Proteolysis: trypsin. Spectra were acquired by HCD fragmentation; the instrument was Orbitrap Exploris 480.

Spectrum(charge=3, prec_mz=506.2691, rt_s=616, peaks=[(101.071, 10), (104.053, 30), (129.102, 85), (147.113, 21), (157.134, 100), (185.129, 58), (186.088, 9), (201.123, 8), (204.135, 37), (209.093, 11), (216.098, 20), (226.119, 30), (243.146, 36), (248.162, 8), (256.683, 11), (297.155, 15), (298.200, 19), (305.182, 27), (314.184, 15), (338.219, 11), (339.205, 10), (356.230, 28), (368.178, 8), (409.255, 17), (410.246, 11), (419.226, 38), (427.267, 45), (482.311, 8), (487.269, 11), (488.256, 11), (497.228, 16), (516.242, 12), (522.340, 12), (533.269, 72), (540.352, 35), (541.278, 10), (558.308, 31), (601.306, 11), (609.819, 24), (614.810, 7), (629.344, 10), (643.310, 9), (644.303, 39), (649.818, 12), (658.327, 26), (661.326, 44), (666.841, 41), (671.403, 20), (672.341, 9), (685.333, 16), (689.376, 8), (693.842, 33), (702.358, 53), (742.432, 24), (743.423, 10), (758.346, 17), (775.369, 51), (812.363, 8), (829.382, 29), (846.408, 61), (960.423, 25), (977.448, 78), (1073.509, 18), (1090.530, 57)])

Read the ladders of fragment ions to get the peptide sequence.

The precursor is at m/z 506.2691, its charge is 3+, and its neutral mass is 1515.785 Da.

The y series is read from the C-terminus and starts from water plus a proton (19.018):
y1 147.113: +128.095 = K
y2 204.135: +57.022 = G
y3 305.182: +101.047 = T
y4 419.226: +114.044 = N
y5 533.269: +114.043 = N
y6 661.326: +128.057 = Q
y7 775.369: +114.043 = N
y8 846.408: +71.039 = A
y9 977.448: +131.040 = M
y10 1090.530: +113.082 = L/I
From the final y ion to the whole peptide (MH+): 426.26 = a gap of unknown composition

Beginning at a proton (1.007), read the b ions from the N-terminus:
b2 185.129: +184.122 = a gap, perhaps A + L/I
b4 427.267: +242.138 = a gap, perhaps E + L/I, or K + N
b5 540.352: +113.085 = L/I
b7 742.432: +202.080 = a gap, perhaps A + M, or C + V, or T + T

So far the sequence reads <184.122><242.138>LMANQNNTGK, with masses in place of the unread parts. L is written for L/I.

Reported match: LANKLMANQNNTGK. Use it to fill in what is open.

LA accounts for the 184.122 gap (calc. 184.121).
NK accounts for the 242.138 gap (calc. 242.138).
Whole peptide: calculated 1515.783 Da, measured 1515.785.

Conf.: 99%
What each peak is:
147.113: y1+
204.135: y2+
305.182: y3+
419.226: y4+
533.269: y5+
661.326: y6+
775.369: y7+
846.408: y8+
977.448: y9+
1090.530: y10+
609.819: y11++
666.841: y12++
702.358: y13++
185.129: b2+
427.267: b4+
540.352: b5+
742.432: b7+
129.102: y1-H2O+
516.242: y5-NH3+
644.303: y6-NH3+
758.346: y7-NH3+
829.382: y8-NH3+
960.423: y9-NH3+
1073.509: y10-NH3+
601.306: y11-NH3++
658.327: y12-NH3++
693.842: y13-NH3++
409.255: b4-H2O+
522.340: b5-H2O+
541.278: b10-NH3++
157.134: a2+
186.088: AN internal
216.098: NT internal
243.146: NK internal
314.184: ANK internal
356.230: NKL internal
487.269: NKLM internal
101.071: immonium Q
104.053: immonium M